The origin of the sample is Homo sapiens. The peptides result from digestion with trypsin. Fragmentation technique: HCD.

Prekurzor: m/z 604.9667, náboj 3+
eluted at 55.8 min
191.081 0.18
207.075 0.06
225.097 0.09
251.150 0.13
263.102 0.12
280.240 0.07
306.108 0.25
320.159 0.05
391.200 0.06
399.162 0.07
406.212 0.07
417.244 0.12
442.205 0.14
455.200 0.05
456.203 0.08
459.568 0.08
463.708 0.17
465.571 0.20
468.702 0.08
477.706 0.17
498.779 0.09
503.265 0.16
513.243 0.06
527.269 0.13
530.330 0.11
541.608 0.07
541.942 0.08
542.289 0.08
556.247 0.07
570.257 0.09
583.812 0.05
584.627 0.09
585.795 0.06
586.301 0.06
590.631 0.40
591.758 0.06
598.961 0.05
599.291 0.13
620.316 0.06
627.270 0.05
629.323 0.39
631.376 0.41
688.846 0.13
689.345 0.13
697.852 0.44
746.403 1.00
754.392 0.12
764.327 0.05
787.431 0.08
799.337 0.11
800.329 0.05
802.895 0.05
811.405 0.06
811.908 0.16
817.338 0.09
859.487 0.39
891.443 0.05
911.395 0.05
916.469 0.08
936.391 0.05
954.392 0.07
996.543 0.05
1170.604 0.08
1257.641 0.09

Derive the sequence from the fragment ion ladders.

Neutral precursor mass: 1811.878 Da, from m/z 604.9667 at charge 3+.

y ladder from the C-terminus, baseline water + proton = 19.018:
y? 417.244: +398.226 = residues left unassigned
y? 530.330: +113.086 = L/I
y? 631.376: +101.046 = T
y? 746.403: +115.027 = D
y? 859.487: +113.084 = L/I
y? 996.543: +137.056 = H
y? 1170.604: +174.061 = maybe S + S
y? 1257.641: +87.037 = S
Last y ion to whole peptide (MH+): 555.24 = residues left unassigned

b ladder from the N-terminus, baseline proton = 1.007:
b1 191.081: +190.074 = F with the terminal +43.01
b2 306.108: +115.027 = D
b4 556.247: +250.139 = a gap that could be H + L/I
b? 817.338: +261.091 = a gap that could be C(+57.02) + T, or M(+15.99) + N

Partial sequence: [+43.0058]-FD(250.139 Da)S(174.061 Da)HLDTL(398.226 Da). I and L are not distinguished.

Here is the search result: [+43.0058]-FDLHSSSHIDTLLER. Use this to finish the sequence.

- LH: calculated 250.143, observed 250.139
- SS: calculated 174.064, observed 174.061
- LER: calculated 398.228, observed 398.226
Whole peptide: calculated 1811.880 Da, measured 1811.878.

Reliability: 99%
Peak identities:
m/z 191.081: b1
m/z 225.097: internal-HS
m/z 251.150: internal-LH
m/z 306.108: b2
m/z 391.200: a3
m/z 399.162: internal-HSSS
m/z 417.244: y3
m/z 465.571: y12 3+
m/z 468.702: b8-H2O 2+
m/z 477.706: b8 2+
m/z 498.779: y8 2+
m/z 503.265: y13 3+
m/z 530.330: y4
m/z 541.608: y14 3+
m/z 541.942: y14 3+ M+1
m/z 542.289: y9 2+
m/z 556.247: b4
m/z 591.758: b10 2+
m/z 598.961: precursor-H2O 3+
m/z 599.291: precursor-NH3 3+
m/z 620.316: y11-H2O 2+
m/z 629.323: y11 2+
m/z 631.376: y5
m/z 688.846: y12-H2O 2+
m/z 689.345: y12-NH3 2+
m/z 697.852: y12 2+
m/z 746.403: y6
m/z 754.392: y13 2+
m/z 799.337: b7-H2O
m/z 802.895: y14-H2O 2+
m/z 811.908: y14 2+
m/z 817.338: b7
m/z 859.487: y7
m/z 936.391: b8-H2O
m/z 996.543: y8
m/z 1170.604: y10
m/z 1257.641: y11